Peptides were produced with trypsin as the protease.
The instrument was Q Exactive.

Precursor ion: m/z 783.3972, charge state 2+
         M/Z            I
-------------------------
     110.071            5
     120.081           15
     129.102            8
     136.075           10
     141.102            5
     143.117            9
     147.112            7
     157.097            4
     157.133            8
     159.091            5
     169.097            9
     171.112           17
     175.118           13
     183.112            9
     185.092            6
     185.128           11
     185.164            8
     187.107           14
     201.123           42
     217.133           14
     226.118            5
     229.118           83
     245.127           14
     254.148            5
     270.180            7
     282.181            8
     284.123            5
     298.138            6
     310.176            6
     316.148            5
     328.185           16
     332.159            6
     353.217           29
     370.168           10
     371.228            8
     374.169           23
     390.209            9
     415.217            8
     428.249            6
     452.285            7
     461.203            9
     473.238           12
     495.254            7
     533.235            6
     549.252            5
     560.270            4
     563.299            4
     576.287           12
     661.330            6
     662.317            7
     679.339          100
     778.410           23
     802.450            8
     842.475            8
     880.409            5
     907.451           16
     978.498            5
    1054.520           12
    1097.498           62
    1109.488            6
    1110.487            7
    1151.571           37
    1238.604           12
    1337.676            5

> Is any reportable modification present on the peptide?
No modification to report.

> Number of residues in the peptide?
Peptide length = 14 residues.

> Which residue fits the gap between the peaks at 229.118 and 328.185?
With a residue mass of 99.068, valine (V) matches the gap of 99.067.

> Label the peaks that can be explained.
ion	m/z
y1	147.112
y2	310.176
y4	495.254
y6	679.339
y7	778.410
y8	907.451
y9	1054.520
y10	1151.571
y10++	576.287
y11	1238.604
y12	1337.676
b2	229.118
b3	328.185
b4	415.217
y1-H2O	129.102
y6-H2O	661.330
y6-NH3	662.317
a2	201.123
int SP-CO	157.097
int VS-H2O	169.097
int SP	185.092
int VS	187.107
int PF-CO	217.133
int PF	245.127
int EVS-H2O	298.138
int EVS	316.148
int SPF	332.159
int PFE	374.169
int SPFE	461.203
int PFEV	473.238
int PSGQY	533.235
F immonium	120.081
Y immonium	136.075

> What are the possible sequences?
VEVSPFEVPSGQYK
Confidence: 0.99

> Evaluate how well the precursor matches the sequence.
Taking 783.3959 as the calculated m/z, the error equals +1.6 ppm.

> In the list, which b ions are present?
b2, b3 and b4.

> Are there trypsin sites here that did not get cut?
Missed cleavages: none.

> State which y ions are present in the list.
y1, y2, y4, y6, y7, y8, y9, y10, y11 and y12.